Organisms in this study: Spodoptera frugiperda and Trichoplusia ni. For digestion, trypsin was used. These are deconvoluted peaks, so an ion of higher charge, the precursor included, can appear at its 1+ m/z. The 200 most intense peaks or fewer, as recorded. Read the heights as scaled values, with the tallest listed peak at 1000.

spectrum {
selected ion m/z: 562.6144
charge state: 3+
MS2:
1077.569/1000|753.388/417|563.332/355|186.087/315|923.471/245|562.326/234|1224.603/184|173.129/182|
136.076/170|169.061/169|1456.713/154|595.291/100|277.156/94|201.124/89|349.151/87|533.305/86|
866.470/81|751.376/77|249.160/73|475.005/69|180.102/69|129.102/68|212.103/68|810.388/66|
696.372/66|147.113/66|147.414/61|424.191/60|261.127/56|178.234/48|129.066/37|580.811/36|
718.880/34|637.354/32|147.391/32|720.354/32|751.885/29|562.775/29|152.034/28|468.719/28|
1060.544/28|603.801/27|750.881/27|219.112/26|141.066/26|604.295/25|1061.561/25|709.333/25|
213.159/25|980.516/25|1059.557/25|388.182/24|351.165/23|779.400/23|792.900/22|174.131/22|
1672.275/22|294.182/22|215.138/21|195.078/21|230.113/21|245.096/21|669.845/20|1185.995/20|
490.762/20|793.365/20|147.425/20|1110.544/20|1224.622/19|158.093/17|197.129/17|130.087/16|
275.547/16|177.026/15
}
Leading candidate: GQYLM[Oxidation]PNIGYGSNKK, probability 99%
Monoisotopic mass: 1684.8243 Da; Mass error: -1.7 ppm; Matched intensity: 57%; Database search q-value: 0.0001; Neutral mass: 1684.821 Da; Residues the ladder does not order: G1-Q2, G11-K14
Peak assignments: y1-H2O 129.102; y1-NH3 130.087; immonium Y 136.076; y1 147.113; a2 158.093; b2-NH3 169.061; b2 186.087; int(PN) 212.103; int(M[Oxidation]P) 245.096; int(YL-CO) 249.160; int(LM[Oxidation]) 261.127; int(YL) 277.156; b3 349.151; int(YLM[Oxidation]) 424.191; y9++ 490.762; y5 533.305; y11-H2O++ 603.801; y11-NH3++ 604.295; y6 696.372; y13-CH4SO++ 718.880; y13++ 750.881; y7 753.388; y8 866.470; y9 980.516; y10-H2O 1059.557; y10-NH3 1060.544; y10 1077.569; y11 1224.603